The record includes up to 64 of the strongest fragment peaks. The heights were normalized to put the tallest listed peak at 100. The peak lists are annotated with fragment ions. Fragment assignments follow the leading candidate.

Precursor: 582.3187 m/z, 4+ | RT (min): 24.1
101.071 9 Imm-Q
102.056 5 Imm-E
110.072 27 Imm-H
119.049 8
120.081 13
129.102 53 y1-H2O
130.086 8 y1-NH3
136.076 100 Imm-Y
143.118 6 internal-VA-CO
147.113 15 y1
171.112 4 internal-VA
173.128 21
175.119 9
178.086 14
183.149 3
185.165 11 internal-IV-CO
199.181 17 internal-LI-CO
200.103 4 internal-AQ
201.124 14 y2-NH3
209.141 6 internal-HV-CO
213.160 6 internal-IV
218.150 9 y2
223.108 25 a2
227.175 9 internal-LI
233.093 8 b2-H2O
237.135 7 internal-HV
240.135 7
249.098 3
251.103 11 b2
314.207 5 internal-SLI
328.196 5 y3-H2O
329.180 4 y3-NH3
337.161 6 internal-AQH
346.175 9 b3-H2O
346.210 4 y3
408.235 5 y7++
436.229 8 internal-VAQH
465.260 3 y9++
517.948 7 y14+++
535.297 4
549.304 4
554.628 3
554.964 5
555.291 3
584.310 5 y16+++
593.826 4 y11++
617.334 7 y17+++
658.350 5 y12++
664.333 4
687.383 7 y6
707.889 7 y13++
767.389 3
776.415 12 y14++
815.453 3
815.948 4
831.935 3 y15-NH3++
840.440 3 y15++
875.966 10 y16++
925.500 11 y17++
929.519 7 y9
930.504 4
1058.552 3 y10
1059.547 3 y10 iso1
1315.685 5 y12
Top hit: YSLIVAQHVEKEGGKNNIQAK [secure]
PTMs: none | Molecular formula: C102H168N30O32 | Precursor error: +0.7 ppm | Intensity explained: 81% | Bond coverage: 15 of 20 | From protein: Golgin subfamily A member 4 (GOLGA4, Q13439) | Precursor neutral mass: 2325.246 Da | Stretches of unproven order: Y1-S2, N16-I18

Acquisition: The sample analysed here came from Homo sapiens. Recorded for this sample: material: primary fibroblasts; treatment: interleukin 1-beta; extract: cytoplasmic fraction; method: Q Exactive, data-dependent, label-free. Digestion protease: trypsin. The data were collected using HCD fragmentation.